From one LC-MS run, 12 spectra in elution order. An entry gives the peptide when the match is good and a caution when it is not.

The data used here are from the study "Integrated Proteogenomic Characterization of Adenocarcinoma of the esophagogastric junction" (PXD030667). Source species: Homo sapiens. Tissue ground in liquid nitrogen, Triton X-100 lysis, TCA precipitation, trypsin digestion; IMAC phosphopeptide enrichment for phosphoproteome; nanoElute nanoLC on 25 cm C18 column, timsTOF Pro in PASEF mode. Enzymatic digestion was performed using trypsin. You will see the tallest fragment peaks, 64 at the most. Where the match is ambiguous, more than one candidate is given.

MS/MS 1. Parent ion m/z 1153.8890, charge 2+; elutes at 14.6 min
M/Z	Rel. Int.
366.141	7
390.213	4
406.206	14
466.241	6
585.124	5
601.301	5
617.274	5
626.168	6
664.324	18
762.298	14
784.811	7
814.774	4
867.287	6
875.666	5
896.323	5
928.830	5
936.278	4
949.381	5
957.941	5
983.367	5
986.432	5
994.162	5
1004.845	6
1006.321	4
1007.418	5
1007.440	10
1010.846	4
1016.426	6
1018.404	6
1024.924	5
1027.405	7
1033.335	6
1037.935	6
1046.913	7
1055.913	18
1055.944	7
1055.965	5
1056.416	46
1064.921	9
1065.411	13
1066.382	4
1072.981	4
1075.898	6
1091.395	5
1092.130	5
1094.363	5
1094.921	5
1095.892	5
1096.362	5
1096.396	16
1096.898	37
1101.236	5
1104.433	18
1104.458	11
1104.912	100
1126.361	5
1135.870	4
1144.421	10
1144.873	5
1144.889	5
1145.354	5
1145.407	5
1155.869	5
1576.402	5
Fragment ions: 1104.912 = parent-H3PO4++ | 1144.889 = parent-H2O++ | 1576.402 = b12
First choice: S[Phospho]DREETES[Phospho]S[Phospho]EGEEAAAGGGAK
Match confidence: 0.35
Other candidates: S[Phospho]DREET[Phospho]ESS[Phospho]EGEEAAAGGGAK (confidence 0.10); S[Phospho]DREET[Phospho]ES[Phospho]SEGEEAAAGGGAK (confidence 0.10); something unlisted (confidence 0.45)

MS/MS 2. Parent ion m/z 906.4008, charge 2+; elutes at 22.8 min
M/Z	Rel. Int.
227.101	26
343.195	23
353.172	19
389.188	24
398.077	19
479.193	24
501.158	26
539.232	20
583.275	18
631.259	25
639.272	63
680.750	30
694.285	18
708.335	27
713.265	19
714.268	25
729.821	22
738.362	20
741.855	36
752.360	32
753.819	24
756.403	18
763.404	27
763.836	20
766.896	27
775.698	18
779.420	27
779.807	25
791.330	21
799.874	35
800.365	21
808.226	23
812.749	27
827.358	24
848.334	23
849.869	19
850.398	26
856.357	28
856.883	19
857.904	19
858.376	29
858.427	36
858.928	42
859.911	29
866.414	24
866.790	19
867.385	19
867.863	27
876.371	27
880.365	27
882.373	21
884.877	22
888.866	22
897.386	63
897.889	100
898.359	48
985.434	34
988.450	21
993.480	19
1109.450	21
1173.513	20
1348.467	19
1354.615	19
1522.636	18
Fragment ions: nothing assigned
First choice: none found

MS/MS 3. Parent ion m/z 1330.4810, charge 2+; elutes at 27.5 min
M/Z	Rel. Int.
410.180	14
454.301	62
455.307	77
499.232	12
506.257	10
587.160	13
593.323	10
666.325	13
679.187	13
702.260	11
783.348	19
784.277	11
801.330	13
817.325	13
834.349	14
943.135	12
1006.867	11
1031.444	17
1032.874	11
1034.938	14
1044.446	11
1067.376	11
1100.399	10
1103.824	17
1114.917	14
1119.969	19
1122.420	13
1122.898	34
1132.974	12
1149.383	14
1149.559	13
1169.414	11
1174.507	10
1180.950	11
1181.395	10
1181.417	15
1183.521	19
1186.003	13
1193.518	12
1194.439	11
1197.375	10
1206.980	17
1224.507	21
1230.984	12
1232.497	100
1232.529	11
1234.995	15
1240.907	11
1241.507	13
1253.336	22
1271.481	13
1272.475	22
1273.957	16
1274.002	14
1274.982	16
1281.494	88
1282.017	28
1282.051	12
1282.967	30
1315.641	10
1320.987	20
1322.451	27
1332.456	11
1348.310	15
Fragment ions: 454.301 = y4 | 1032.874 = y17++ | 1067.376 = y18-H3PO4++ | 1103.824 = b18++ | 1180.950 = y20-H3PO4++ | 1281.494 = parent-H3PO4++
First choice: NSVQS[Phospho]GESDS[Phospho]DEEEES[Phospho]KEPPIK
Match confidence: 0.20
Other candidates: NSVQS[Phospho]GES[Phospho]DSDEEEES[Phospho]KEPPIK (confidence 0.15); something unlisted (confidence 0.65)

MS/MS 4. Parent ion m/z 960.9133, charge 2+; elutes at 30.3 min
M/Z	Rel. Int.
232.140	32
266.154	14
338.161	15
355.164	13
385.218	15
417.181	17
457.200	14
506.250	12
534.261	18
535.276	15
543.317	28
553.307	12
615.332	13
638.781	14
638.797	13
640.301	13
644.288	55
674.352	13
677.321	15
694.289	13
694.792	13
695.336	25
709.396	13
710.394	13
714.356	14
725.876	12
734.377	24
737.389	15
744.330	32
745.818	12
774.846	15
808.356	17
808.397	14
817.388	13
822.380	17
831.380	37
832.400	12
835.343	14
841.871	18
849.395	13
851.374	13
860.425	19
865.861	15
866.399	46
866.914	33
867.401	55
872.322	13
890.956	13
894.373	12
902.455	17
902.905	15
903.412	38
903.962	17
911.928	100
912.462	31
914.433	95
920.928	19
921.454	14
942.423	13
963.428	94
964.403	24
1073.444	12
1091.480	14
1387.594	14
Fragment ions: 385.218 = y3 | 417.181 = b4-H2O | 534.261 = b5 | 694.289 = b12-NH3++ | 694.792 = b12-NH3++ iso1 | 831.380 = y7-H2O | 849.395 = y7 | 963.428 = y8 | 1091.480 = y9
First choice: GFTEVKS[Phospho]QNGEFMTHK via the M+1 peak
Match confidence: 0.20
Other candidates: GFTEVKS[Phospho]QN[Deamidated]GEFMTHK (confidence 0.20); GFTEVKS[Phospho]Q[Deamidated]NGEFMTHK (confidence 0.05); something unlisted (confidence 0.55)

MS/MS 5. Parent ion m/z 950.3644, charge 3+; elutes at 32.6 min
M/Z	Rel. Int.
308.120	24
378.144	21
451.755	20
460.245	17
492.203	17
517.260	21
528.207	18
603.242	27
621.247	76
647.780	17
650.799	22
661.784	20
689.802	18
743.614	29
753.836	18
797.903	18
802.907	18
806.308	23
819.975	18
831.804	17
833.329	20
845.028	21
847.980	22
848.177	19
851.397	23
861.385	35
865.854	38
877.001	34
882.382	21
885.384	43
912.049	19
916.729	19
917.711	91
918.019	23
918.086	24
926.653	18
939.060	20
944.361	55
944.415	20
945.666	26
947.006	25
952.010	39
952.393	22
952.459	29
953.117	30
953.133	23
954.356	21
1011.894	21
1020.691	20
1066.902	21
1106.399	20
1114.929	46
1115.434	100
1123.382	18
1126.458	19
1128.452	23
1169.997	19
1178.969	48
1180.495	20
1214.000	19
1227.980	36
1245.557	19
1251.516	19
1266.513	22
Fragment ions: 308.120 = b3 | 460.245 = y4 | 492.203 = b5 | 603.242 = b6-H2O | 621.247 = b6 | 833.329 = b8 | 877.001 = y23+++ | 917.711 = parent-H3PO4+++ | 944.361 = parent-H2O+++ | 1106.399 = y19-NH3++ | 1114.929 = y19++ | 1115.434 = y19++ iso1 | 1178.969 = y21-H3PO4++ | 1227.980 = y21++
First choice: GYSSPEPDIQDS[Phospho]SGS[Phospho]EAQS[Phospho]VKPSTR
Match confidence: 0.20
Other candidates: GYSSPEPDIQDSS[Phospho]GS[Phospho]EAQS[Phospho]VKPSTR (confidence 0.20); GYSSPEPDIQDS[Phospho]S[Phospho]GSEAQS[Phospho]VKPSTR (confidence 0.10); GYSSPEPDIQDS[Phospho]S[Phospho]GS[Phospho]EAQSVKPSTR (confidence 0.10); something unlisted (confidence 0.40)

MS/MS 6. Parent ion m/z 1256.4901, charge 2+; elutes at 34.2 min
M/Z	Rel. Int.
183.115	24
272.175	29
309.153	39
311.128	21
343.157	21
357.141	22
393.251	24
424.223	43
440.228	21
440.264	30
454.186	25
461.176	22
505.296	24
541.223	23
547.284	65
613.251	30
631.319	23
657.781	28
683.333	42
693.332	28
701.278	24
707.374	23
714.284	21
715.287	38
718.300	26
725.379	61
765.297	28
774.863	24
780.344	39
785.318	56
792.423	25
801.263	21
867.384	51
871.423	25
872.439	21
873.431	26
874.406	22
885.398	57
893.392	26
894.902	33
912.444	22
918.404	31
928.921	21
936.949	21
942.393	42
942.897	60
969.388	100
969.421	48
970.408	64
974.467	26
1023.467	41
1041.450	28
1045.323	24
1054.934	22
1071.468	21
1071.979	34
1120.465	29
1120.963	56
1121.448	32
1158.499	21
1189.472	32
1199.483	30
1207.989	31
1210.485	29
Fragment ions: 357.141 = int SPGD | 541.223 = int PGDSPS | 547.284 = y5 | 714.284 = y6 | 715.287 = b8 | 765.297 = y14-H3PO4++ | 785.318 = y7 | 867.384 = b10-H2O | 871.423 = y9-H3PO4 | 885.398 = b10 | 942.393 = y18-H3PO4++ | 942.897 = y18-H3PO4++ iso1 | 969.388 = y9 | 1120.465 = y22-H3PO4++ | 1120.963 = y22-H3PO4++ iso1
First choice: SSPGDSPSAVS[Phospho]PNLS[Phospho]PSAS[Phospho]PTSSR
Match confidence: 0.80
Other candidates: something unlisted (confidence 0.20)

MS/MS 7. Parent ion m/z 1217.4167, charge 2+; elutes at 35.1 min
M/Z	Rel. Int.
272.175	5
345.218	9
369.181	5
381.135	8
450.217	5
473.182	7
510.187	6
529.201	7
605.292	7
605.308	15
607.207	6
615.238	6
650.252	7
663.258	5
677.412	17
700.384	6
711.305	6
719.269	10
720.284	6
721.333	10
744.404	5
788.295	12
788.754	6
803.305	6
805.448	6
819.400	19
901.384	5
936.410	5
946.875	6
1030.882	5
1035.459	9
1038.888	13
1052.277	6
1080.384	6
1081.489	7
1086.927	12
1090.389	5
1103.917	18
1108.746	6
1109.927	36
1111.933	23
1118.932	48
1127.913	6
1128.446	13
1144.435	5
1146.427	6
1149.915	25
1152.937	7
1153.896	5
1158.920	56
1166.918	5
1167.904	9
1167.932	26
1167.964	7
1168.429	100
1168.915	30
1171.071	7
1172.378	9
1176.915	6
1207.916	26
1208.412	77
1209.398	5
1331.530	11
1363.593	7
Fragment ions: 345.218 = y3 | 605.308 = y5 | 719.269 = b6 | 788.295 = b7-H3PO4 | 819.400 = y7 | 1035.459 = y9 | 1038.888 = y18-H3PO4++ | 1167.932 = parent-H3PO4++ | 1168.429 = parent-H3PO4++ iso1 | 1207.916 = parent-H2O++ | 1208.412 = parent-NH3++
First choice: EEGRC[Carbamidomethyl]SS[Phospho]S[Phospho]DDDTDVDMEGLR via the M+1 peak
Match confidence: 0.65
Other candidates: something unlisted (confidence 0.35)

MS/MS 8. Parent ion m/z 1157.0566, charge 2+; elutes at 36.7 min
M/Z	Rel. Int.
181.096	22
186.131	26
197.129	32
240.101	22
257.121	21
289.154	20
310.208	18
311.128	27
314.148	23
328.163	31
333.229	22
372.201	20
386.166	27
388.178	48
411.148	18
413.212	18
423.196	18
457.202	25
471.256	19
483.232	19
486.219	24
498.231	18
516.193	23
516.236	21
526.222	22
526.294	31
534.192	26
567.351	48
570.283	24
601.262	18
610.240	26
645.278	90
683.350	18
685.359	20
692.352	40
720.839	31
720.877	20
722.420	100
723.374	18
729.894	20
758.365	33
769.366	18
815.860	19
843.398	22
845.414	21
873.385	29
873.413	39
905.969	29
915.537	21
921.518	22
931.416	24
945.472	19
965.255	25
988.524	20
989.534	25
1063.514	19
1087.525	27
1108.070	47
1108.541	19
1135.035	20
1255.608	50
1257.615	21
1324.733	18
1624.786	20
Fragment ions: 314.148 = y3 | 386.166 = int QQE | 388.178 = b4 | 413.212 = y4 | 457.202 = int AQQE | 486.219 = int QELD | 498.231 = b5-H2O | 516.236 = b5 | 526.294 = y5 | 534.192 = int PAS[Phospho]PT | 567.351 = int PVIVAS | 645.278 = b6 | 683.350 = y13-H2O++ | 692.352 = y13++ | 720.877 = y14++ | 722.420 = y7 | 758.365 = b7 | 769.366 = y15-H2O++ | 845.414 = b17-H3PO4++ | 873.385 = b8 | 989.534 = y10-H3PO4 | 1087.525 = y10 | 1108.070 = parent-H3PO4++ | 1255.608 = y12
First choice: STAQQELDGKPAS[Phospho]PTPVIVASH
Match confidence: 0.55
Other candidates: STAQQELDGKPASPT[Phospho]PVIVASH (confidence 0.45)

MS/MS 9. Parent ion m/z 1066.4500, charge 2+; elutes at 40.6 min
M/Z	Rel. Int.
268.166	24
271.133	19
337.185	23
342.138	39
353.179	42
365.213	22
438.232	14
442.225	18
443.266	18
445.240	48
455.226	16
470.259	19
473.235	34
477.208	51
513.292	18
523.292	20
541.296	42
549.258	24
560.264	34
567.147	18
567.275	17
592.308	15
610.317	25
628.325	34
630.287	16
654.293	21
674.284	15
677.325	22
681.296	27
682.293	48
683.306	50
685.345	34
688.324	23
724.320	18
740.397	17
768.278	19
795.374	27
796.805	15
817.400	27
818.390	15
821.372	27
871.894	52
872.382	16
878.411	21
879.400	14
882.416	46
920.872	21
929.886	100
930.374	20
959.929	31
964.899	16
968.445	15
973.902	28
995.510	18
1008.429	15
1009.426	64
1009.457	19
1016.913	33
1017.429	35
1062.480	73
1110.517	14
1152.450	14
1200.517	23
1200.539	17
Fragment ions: 268.166 = int PVA | 353.179 = b4-H2O | 470.259 = b5 | 477.208 = y4 | 523.292 = b6-H2O | 541.296 = b6 | 610.317 = b7-H2O | 628.325 = b7 | 677.325 = y6 | 685.345 = b8 | 821.372 = y8 | 878.411 = y9 | 920.872 = y19-H2O++ | 929.886 = y19++ | 1016.913 = y21++ | 1062.480 = y11
First choice: VSSPVASGMSS[Phospho]PSGGSTVSFSH
Match confidence: 0.75
Other candidates: VSSPVASGMS[Phospho]SPSGGSTVSFSH (confidence 0.20)

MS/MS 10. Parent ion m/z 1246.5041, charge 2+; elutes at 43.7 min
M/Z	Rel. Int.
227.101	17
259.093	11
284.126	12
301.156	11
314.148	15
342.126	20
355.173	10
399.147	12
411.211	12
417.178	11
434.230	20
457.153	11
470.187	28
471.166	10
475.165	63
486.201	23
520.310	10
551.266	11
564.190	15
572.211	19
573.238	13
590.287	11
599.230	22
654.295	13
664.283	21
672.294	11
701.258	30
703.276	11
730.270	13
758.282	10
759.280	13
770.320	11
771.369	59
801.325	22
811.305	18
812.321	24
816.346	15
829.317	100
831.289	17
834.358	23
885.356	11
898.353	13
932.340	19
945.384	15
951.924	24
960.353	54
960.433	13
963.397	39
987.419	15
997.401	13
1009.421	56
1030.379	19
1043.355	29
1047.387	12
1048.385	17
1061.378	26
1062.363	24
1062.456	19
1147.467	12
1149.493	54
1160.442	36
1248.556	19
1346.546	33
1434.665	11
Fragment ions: 227.101 = int PE | 259.093 = int EE | 342.126 = b3-H2O | 399.147 = int DPEG | 434.230 = y4 | 457.153 = b4-H2O | 471.166 = int EEDP | 475.165 = b4 | 486.201 = int PEGAM | 572.211 = b5 | 664.283 = y6 | 701.258 = b6 | 758.282 = b7 | 801.325 = a8 | 811.305 = b8-H2O | 829.317 = b8 | 831.289 = y7 | 834.358 = y8-H3PO4 | 932.340 = y8 | 960.353 = b9 | 960.433 = y19-H3PO4++ | 963.397 = y9-H3PO4 | 1009.421 = y19++ | 1043.355 = y9-H2O | 1047.387 = b10 | 1061.378 = y9 | 1062.456 = y10-H3PO4 | 1149.493 = y11-H3PO4 | 1160.442 = y10 | 1248.556 = y12-H3PO4 | 1346.546 = y12 | 1434.665 = y14-H3PO4
First choice: TEEDPEGAMSVVSVETS[Phospho]DDGTTR
Match confidence: 0.95
Other candidates: none found
Molecular formula: C95H155N26O48PS; Monoisotopic mass: 2490.9945 Da

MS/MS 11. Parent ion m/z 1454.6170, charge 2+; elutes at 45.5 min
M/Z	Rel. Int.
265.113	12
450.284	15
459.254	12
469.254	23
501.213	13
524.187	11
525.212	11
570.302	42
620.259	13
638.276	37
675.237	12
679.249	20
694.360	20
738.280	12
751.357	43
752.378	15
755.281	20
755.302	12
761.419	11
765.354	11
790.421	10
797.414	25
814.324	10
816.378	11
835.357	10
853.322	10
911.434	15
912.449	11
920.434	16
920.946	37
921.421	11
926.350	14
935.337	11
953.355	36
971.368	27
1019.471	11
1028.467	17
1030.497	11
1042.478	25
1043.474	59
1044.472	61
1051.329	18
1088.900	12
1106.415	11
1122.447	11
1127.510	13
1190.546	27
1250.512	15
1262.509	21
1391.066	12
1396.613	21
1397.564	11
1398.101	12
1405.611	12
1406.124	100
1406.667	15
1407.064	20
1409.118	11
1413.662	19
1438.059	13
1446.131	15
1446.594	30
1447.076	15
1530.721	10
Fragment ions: 469.254 = y3 | 570.302 = y4 | 755.281 = b6-H2O | 911.434 = y17-NH3++ | 971.368 = b8-H3PO4 | 1019.471 = b19-H3PO4++ | 1043.474 = y9 | 1044.472 = y9 iso1 | 1051.329 = b8-H2O | 1396.613 = b12-H3PO4 | 1413.662 = y13
First choice: EYYSTES[Phospho]EPLTNGGQKPSSSDTFFR via the M+1 peak
Match confidence: 0.30
Other candidates: EYYS[Phospho]TESEPLTNGGQKPSSSDTFFR via the M+1 peak (confidence 0.30); EYYST[Phospho]ESEPLTNGGQKPSSSDTFFR via the M+1 peak (confidence 0.10); EY[Phospho]YSTESEPLTN[Deamidated]GGQKPSSSDTFFR (confidence 0.05); something unlisted (confidence 0.25)

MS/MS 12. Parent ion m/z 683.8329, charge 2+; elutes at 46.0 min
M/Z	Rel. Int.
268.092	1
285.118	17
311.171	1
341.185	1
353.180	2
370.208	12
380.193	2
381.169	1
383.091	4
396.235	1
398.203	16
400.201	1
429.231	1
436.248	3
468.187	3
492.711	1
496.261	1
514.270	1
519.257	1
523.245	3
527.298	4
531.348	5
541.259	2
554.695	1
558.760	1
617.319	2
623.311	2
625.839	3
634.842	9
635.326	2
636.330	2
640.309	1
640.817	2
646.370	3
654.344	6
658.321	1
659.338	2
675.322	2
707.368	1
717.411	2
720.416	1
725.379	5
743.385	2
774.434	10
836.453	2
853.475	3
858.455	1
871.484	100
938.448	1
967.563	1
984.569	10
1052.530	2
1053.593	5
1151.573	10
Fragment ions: 285.118 = b3-H3PO4 | 383.091 = b3 | 398.203 = b4-H3PO4 | 429.231 = int DSLL | 436.248 = y9++ | 527.298 = y11-H3PO4++ | 531.348 = y5 | 541.259 = int PGADSL | 623.311 = b7-H3PO4 | 634.842 = parent-H3PO4++ | 640.309 = y12++ | 646.370 = y6 | 675.322 = parent-NH3++ | 717.411 = y7 | 774.434 = y8 | 853.475 = y9-H2O | 871.484 = y9 | 938.448 = b10-H3PO4 | 967.563 = y10-NH3 | 984.569 = y10 | 1053.593 = y11-H3PO4 | 1151.573 = y11
First choice: SQS[Phospho]LPGADSLLAK
Match confidence: 0.99
Other candidates: none found
Molecular formula: C55H96N15O23P; Monoisotopic mass: 1365.6541 Da